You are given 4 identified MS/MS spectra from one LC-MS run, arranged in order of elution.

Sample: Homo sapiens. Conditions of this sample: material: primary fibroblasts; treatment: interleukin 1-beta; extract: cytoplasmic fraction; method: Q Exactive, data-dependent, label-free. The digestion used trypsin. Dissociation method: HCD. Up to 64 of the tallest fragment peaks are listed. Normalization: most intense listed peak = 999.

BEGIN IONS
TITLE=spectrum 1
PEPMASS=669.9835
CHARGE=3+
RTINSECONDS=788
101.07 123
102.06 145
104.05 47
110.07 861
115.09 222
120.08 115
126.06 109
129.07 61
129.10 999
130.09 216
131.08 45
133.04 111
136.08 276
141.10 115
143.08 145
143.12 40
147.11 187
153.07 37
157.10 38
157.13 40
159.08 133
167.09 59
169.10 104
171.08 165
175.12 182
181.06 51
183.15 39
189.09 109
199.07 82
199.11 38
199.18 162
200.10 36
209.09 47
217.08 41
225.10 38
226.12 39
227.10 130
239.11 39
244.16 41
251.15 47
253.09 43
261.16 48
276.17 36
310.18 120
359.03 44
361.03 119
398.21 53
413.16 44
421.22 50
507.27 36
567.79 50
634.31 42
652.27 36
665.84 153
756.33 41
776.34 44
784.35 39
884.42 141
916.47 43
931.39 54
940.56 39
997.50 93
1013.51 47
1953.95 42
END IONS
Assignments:
- y1, 147.11
- y2, 310.18
- y6, 756.33
- y7, 884.42
- y8, 997.50
- y9(2+), 567.79
- y11(2+), 665.84
- b2, 217.08
- y1-18, 129.10
- y1-17, 130.09
- b2-18, 199.07
- a1, 102.06
- a2, 189.09
- imm. M, 104.05
- imm. H, 110.07
- imm. Y, 136.08
Putative IDs:
* ESSGTSEPVHLKEGEMYK (90%)
PTMs: none
Chemical formula: C85H134N22O32S
Calculated monoisotopic mass: 2006.9255 Da
From protein: Ras GTPase-activating protein 2 (RASA2, Q15283)

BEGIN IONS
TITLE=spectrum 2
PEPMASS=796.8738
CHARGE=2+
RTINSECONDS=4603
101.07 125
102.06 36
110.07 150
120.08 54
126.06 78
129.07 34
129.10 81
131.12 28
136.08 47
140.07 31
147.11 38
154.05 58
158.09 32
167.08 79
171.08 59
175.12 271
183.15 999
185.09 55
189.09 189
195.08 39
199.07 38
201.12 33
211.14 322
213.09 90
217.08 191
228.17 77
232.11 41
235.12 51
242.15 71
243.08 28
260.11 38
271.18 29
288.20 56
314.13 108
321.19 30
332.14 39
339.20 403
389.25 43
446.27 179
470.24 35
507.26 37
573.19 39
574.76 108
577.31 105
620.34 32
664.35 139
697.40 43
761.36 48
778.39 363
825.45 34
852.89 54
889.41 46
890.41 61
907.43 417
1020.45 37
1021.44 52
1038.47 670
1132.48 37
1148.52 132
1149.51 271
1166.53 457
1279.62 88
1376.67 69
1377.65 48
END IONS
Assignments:
- y1, 175.12
- y2, 288.20
- y3, 389.25
- y4, 446.27
- y5, 577.31
- y6, 664.35
- y7, 778.39
- y8, 907.43
- y9, 1038.47
- y10, 1166.53
- y11, 1279.62
- y12, 1376.67
- b2, 217.08
- b3, 314.13
- y1-17, 158.09
- y2-17, 271.18
- y7-17, 761.36
- y8-18, 889.41
- y8-17, 890.41
- y9-18, 1020.45
- y9-17, 1021.44
- y10-18, 1148.52
- y10-17, 1149.51
- y10-18(2+), 574.76
- b2-18, 199.07
- a2, 189.09
- PI-28 internal, 183.15
- PI internal, 211.14
- QM-28 internal, 232.11
- IQ internal, 242.15
- QM internal, 260.11
- PIQ internal, 339.20
- PIQM internal, 470.24
- imm. Q, 101.07
- imm. E, 102.06
Putative IDs:
* SEPIQMENSMGTLR (99%)
PTMs: none
Chemical formula: C64H109N19O24S2
Calculated monoisotopic mass: 1591.7334 Da
From protein: B2 bradykinin receptor (BDKRB2, P30411)

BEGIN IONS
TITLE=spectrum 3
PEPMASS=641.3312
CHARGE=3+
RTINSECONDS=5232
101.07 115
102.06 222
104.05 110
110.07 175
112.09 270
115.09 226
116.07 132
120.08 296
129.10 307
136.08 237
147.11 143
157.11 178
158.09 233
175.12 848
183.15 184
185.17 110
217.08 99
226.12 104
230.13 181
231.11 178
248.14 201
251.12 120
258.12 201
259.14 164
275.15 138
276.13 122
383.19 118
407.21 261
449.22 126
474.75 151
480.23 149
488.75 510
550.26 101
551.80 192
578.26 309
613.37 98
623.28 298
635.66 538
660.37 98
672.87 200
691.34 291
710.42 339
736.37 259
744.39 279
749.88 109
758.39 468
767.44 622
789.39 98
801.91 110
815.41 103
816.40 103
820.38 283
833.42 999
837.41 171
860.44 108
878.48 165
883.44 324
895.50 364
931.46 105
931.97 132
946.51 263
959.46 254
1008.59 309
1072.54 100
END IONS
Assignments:
- y1, 175.12
- y3, 407.21
- y5, 623.28
- y6, 736.37
- y7, 833.42
- y8, 946.51
- y9(2+), 551.80
- y11(2+), 672.87
- y13(2+), 801.91
- y14(2+), 883.44
- b3, 449.22
- b4, 578.26
- b5, 691.34
- b6, 820.38
- b7(2+), 488.75
- b12(2+), 758.39
- y1-18, 157.11
- y1-17, 158.09
- y2-17, 259.14
- y7-18, 815.41
- y7-17, 816.40
- b7-17, 959.46
- b7-17(2+), 480.23
- b8-17, 1072.54
- b12-17(2+), 749.88
- a4, 550.26
- parent-17(3+), 635.66
- SE internal, 217.08
- imm. E, 102.06
- imm. M, 104.05
- imm. R-17, 112.09
- imm. Y, 136.08
Putative IDs:
* RYEELERIPLSEMTR (99%)
PTMs: none
Chemical formula: C82H136N24O27S
Calculated monoisotopic mass: 1920.9727 Da
From protein: Selenoprotein M (SELENOM, Q8WWX9)

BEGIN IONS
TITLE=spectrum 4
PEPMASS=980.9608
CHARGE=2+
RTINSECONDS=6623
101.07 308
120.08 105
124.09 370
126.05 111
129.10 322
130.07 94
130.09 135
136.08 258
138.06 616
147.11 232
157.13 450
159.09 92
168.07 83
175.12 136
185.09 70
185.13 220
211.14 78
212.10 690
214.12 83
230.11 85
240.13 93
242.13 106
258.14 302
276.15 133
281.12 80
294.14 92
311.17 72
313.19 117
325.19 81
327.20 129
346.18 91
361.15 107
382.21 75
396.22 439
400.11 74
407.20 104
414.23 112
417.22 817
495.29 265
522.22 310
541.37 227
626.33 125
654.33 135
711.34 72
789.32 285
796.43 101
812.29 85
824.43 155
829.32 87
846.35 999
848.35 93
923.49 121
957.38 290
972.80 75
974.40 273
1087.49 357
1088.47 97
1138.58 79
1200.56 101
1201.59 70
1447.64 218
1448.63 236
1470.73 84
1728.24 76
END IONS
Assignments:
- y1, 175.12
- y3, 346.18
- y4, 417.22
- y7, 789.32
- y8, 846.35
- y10, 1087.49
- y13, 1447.64
- b2, 185.13
- b3, 313.19
- b4, 414.23
- y8-17, 829.32
- y9-17, 957.38
- b4-18, 396.22
- b5-18, 495.29
- a2, 157.13
- QT-18 internal, 212.10
- QT internal, 230.11
- SC[Carbamidomethyl]L internal, 361.15
- imm. Q, 101.07
Putative IDs:
* AIQTVSC[Carbamidomethyl]LLQGPC[Carbamidomethyl]DAGNR picked at isotope +1 (90%)
PTMs: carbamidomethylation on C7 and carbamidomethylation on C13
Chemical formula: C79H134N26O28S2
Calculated monoisotopic mass: 1958.9302 Da
From protein: Protein unc-45 homolog A (UNC45A, Q9H3U1)